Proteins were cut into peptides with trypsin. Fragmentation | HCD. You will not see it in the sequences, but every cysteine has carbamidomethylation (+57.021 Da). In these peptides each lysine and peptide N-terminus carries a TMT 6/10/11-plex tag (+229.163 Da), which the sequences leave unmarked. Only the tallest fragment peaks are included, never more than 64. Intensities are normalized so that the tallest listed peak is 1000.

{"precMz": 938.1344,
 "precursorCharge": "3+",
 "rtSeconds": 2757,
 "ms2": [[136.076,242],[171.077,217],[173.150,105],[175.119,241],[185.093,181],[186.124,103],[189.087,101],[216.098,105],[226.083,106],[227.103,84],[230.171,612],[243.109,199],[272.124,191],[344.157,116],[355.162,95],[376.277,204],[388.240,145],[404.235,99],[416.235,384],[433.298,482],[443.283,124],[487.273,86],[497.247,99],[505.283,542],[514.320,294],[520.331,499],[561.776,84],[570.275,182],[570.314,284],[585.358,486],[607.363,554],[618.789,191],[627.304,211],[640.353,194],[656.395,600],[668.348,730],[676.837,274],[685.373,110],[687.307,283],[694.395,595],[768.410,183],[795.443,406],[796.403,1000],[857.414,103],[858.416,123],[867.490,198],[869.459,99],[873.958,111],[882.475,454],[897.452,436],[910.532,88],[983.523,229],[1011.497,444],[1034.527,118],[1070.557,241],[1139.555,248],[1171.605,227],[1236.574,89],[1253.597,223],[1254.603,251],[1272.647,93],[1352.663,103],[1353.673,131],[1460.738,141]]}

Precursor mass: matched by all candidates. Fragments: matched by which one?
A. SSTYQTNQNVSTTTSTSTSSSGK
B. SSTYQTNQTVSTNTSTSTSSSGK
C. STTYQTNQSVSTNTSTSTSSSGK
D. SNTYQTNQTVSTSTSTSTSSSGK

Selected: A, SSTYQTNQNVSTTTSTSTSSSGK. Matched fragment ions of the b and y series: 21 for A, 17 for B, 10 for C and 10 for D.

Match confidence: near certain
Assigned peaks:
136.076,Y immonium
171.077,internal ST-H2O
189.087,internal ST
216.098,internal TN
230.171,cleaved tag
243.109,internal NQ
344.157,internal QTN
376.277,y1
404.235,b2
433.298,y2
487.273,b3-H2O
505.283,b3
520.331,y3
607.363,y4
640.353,a4
668.348,b4
694.395,y5
768.410,a5
795.443,y6
796.403,b5
869.459,a6
882.475,y7
897.452,b6
983.523,y8
1011.497,b7
1070.557,y9
1139.555,b8
1171.605,y10
1236.574,b9-NH3
1253.597,b9
1254.603,b9 13C
1272.647,y11
1352.663,b10
1353.673,b10 13C
1460.738,y13